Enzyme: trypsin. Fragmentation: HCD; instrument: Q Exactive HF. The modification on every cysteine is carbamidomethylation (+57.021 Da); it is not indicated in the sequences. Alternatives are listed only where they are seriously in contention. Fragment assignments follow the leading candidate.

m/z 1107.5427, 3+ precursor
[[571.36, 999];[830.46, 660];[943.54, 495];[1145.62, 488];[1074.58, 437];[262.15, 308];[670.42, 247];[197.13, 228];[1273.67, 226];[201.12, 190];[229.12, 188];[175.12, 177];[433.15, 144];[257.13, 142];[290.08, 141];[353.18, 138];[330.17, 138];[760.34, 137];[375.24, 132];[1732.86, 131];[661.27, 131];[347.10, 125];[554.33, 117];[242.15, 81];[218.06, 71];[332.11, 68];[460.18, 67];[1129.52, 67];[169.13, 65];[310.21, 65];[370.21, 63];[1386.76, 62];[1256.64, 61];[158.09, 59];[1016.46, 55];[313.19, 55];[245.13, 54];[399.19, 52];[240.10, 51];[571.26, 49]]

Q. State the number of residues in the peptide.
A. A total of 29 residues.

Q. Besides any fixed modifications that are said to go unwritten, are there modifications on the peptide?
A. No, nothing to report.

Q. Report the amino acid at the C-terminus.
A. Residue: arginine (R).

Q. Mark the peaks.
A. y1 +R = 175.12, y2 +S = 262.15, y3 +I = 375.24, y5 +PV = 571.36, y6 +V = 670.42, y7 +C = 830.46, y8 +L = 943.54, y9 +M = 1074.58, y10 +A = 1145.62, y11 +Q = 1273.67, y12 +L = 1386.76, y15 +GCE = 1732.86, b2 +DL = 229.12, b3 +T = 330.17, b6 +SED = 661.27, b7 +V = 760.34, b9 +QQ = 1016.46, y1-NH3 = 158.09, y2-NH3 = 245.13, y5-NH3 = 554.33, y11-NH3 = 1256.64, b4-H2O = 399.19, a2 = 201.12, VP-CO internal = 169.13, VP internal = 197.13, GC internal = 218.06, QL internal = 242.15, QQ internal = 257.13, CE internal = 290.08, PVI internal = 310.21, LQA internal = 313.19, SED internal = 332.11, QQL internal = 370.21

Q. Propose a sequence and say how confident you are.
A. DLTSEDVQQLQSMLGCELQAMLCVPVISR
Probability correct: 0.99
Alternatives: -